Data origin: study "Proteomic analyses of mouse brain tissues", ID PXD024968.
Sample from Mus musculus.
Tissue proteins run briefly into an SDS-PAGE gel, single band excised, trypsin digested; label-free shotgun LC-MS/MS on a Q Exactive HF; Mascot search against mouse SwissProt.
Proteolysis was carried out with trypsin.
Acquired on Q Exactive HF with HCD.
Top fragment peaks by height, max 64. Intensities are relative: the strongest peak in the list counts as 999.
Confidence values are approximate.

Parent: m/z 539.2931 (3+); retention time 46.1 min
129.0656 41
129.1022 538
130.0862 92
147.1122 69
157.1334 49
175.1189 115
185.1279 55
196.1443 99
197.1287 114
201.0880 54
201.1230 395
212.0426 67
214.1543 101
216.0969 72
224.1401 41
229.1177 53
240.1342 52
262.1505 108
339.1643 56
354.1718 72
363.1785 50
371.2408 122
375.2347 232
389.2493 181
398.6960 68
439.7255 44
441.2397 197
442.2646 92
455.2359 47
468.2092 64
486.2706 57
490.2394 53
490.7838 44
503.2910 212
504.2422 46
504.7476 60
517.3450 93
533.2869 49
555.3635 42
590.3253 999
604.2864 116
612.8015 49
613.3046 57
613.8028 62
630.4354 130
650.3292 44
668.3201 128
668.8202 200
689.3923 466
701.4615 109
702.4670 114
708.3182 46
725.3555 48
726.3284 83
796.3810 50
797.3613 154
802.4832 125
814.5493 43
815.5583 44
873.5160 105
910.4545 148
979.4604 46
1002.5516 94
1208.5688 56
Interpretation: QLDEKEALVSQLSR
Confidence: 99%
Modified residues: none; Molecular formula: C68H118N20O25; Error: -0.1 ppm; Source protein: Myosin-2 (Myh2, G3UW82); Precursor neutral mass: 1614.857 Da; Order taken from the database: Q1-K5
Labelled peaks:
129.0656 41 ?
129.1022 538 ?
130.0862 92 ?
147.1122 69 ?
157.1334 49 int AL-CO
175.1189 115 y1
185.1279 55 int AL
196.1443 99 ?
197.1287 114 ?
201.0880 54 int EA
201.1230 395 int LS
212.0426 67 ?
214.1543 101 a2
216.0969 72 int SQ
224.1401 41 b2-H2O
229.1177 53 int LD
240.1342 52 ?
262.1505 108 y2
339.1643 56 b3-H2O
354.1718 72 ?
363.1785 50 b6-H2O 2+
371.2408 122 ?
375.2347 232 y3
389.2493 181 ?
398.6960 68 b7-H2O 2+
439.7255 44 ?
441.2397 197 ?
442.2646 92 int KEAL
455.2359 47 b8-H2O 2+
468.2092 64 b4-H2O
486.2706 57 y4-NH3
490.2394 53 ?
490.7838 44 ?
503.2910 212 y4
504.2422 46 ?
504.7476 60 ?
517.3450 93 ?
533.2869 49 parent-H2O 3+
555.3635 42 ?
590.3253 999 y5
604.2864 116 ?
612.8015 49 b11-NH3 2+
613.3046 57 b11-NH3 2+ isotope
613.8028 62 b11-NH3 2+ 2nd isotope
630.4354 130 ?
650.3292 44 ?
668.3201 128 ?
668.8202 200 ?
689.3923 466 y6
701.4615 109 ?
702.4670 114 ?
708.3182 46 ?
725.3555 48 ?
726.3284 83 b6-NH3
796.3810 50 b7-H2O
797.3613 154 b7-NH3
802.4832 125 y7
814.5493 43 ?
815.5583 44 ?
873.5160 105 y8
910.4545 148 b8-NH3
979.4604 46 ?
1002.5516 94 y9
1208.5688 56 ?